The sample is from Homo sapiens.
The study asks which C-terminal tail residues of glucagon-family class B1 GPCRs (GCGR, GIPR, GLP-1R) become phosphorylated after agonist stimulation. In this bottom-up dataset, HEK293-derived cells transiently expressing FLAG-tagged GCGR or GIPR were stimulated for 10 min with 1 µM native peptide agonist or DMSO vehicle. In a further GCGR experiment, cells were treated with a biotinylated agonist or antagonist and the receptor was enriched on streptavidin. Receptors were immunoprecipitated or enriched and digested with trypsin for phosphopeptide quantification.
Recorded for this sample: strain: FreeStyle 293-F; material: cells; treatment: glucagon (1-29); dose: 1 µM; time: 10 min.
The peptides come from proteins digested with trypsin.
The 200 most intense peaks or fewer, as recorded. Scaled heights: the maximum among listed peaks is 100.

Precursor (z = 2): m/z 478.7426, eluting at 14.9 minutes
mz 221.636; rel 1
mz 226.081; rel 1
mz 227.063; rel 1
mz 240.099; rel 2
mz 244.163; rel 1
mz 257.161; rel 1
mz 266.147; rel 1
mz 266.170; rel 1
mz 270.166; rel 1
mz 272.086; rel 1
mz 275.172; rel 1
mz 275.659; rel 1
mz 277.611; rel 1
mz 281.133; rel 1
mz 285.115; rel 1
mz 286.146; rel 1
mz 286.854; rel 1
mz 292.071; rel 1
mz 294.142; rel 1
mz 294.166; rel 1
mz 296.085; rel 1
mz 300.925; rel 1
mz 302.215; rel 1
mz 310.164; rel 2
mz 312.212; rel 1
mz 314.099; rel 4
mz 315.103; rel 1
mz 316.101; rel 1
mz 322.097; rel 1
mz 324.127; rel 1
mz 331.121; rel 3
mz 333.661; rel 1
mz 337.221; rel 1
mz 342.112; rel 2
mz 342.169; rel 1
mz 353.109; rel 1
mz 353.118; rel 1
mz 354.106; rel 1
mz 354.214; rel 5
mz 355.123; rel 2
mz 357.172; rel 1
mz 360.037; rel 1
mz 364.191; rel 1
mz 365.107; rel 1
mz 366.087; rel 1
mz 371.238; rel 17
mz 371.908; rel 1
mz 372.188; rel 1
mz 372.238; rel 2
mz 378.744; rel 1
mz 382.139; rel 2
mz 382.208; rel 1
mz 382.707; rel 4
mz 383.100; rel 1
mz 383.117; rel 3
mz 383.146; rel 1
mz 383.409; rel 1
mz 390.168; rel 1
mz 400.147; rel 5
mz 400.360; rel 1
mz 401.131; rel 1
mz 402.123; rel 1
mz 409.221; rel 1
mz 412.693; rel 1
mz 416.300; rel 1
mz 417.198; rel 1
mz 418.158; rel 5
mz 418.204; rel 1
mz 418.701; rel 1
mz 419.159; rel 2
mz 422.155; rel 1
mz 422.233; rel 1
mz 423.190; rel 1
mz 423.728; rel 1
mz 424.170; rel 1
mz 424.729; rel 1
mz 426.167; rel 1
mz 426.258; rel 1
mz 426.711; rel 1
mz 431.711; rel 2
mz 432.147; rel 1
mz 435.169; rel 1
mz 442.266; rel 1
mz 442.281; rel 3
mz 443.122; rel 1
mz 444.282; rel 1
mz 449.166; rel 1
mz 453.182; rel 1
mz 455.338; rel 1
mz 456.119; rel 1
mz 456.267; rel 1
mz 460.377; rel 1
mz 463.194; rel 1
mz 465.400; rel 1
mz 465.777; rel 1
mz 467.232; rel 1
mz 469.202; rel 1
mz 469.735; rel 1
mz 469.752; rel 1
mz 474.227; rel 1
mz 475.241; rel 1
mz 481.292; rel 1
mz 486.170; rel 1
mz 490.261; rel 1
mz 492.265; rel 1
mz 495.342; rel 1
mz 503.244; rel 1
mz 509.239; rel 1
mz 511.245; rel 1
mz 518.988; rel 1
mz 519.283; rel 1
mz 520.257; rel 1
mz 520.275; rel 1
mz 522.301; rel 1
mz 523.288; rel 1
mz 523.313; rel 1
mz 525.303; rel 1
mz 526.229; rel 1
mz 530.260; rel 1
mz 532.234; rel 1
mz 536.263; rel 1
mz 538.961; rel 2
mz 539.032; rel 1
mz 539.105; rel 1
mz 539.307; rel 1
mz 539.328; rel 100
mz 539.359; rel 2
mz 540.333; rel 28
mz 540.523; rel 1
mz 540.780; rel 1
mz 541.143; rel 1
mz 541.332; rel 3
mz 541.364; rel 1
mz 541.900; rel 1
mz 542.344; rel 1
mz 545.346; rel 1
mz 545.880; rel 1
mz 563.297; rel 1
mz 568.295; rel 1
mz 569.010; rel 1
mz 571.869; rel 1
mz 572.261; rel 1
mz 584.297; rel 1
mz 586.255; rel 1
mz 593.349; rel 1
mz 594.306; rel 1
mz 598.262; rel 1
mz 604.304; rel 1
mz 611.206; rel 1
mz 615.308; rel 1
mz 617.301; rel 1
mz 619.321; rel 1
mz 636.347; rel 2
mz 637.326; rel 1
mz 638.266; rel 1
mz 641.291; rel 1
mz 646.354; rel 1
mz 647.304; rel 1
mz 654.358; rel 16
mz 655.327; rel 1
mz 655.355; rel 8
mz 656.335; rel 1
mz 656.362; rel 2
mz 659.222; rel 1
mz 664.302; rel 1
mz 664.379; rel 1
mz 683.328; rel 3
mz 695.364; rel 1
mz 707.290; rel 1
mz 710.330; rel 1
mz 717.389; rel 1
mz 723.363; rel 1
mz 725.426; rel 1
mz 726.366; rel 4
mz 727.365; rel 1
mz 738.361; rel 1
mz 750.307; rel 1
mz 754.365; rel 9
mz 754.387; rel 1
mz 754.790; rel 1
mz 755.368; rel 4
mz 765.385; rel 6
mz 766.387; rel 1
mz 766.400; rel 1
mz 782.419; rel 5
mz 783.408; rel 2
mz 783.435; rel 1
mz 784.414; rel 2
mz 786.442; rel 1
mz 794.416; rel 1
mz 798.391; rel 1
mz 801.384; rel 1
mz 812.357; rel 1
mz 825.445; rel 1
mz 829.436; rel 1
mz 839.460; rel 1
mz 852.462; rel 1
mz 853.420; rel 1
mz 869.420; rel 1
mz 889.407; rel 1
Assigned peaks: y3 at 371.238, y4 at 442.281, y5 at 539.328, y5²⁺ at 270.166, y6 at 654.358, y7 at 782.419, b4 at 418.158, b6 at 586.255, y2-NH3 at 257.161, y3-NH3 at 354.214, y5-NH3 at 522.301, y6-H2O at 636.347, y6-NH3 at 637.326, y7-NH3 at 765.385, y7-H2O²⁺ at 382.707, y8-NH3²⁺ at 426.711, b3-H2O at 285.115, b4-H2O at 400.147, b4-NH3 at 401.131, precursor-H2O²⁺ at 469.735, y3 M+1 at 372.238, b4 M+1 at 419.159, y5 M+1 at 540.333, y7-NH3 M+1 at 766.387
Best candidate: SSQDPAPVR [0.99]
Mods: none
Theoretical neutral mass: 955.4723 Da
Backbone bonds with an ion: 5 of 8
Source protein: Propionyl-CoA carboxylase beta chain, mitochondrial (PCCB, P05166)
Location: 281-289
Organism: Homo sapiens
Observed mass: 955.471 Da
Cleavage: one end was not made by the enzyme
Order not fixed by the main ion series: P7-R9